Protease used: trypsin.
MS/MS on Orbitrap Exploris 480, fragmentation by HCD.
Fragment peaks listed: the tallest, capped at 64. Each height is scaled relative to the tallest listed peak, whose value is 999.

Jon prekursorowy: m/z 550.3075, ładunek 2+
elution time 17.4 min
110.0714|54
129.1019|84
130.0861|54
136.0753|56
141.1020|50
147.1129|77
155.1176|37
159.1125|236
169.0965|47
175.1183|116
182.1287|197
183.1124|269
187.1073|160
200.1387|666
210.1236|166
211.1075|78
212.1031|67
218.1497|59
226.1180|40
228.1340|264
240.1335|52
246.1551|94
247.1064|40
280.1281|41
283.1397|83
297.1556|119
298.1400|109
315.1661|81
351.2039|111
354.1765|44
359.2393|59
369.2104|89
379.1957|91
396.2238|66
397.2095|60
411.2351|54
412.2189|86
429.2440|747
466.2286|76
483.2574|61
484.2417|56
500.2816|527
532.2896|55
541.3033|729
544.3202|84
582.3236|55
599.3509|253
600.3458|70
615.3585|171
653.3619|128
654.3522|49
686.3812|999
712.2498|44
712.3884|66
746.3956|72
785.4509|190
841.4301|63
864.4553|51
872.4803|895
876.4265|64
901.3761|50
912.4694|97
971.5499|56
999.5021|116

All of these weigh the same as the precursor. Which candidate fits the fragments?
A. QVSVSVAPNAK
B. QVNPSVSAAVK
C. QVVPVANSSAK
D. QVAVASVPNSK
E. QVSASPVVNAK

Option A.

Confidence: 99%
Fragment matches: 686.38 (y7+), 872.48 (y9+), 429.24 (y4+), 541.30 (prec-H2O++), 200.14 (a2+), 500.28 (y5+), 228.13 (b2+), 599.35 (y6+), 159.11 (int VS-CO), 785.45 (y8+), 210.12 (b2-H2O+), 187.11 (int VS), 653.36 (b7-H2O+), 297.16 (b3-H2O+), 298.14 (b3-NH3+), 412.22 (y4-NH3+), 129.10 (y1-H2O+), 283.14 (int APN), 315.17 (b3+), 211.11 (b2-NH3+), 147.11 (y1+), 212.10 (int PN), 396.22 (b4-H2O+), 483.26 (b5-H2O+), 397.21 (b4-NH3+), 218.15 (y2+), 971.55 (y10+), 484.24 (b5-NH3+), 582.32 (b6-H2O+), 411.24 (y4-H2O+), 130.09 (y1-NH3+), 864.46 (b9-H2O+), 141.10 (int AP-CO), 169.10 (int AP), 354.18 (int APNA)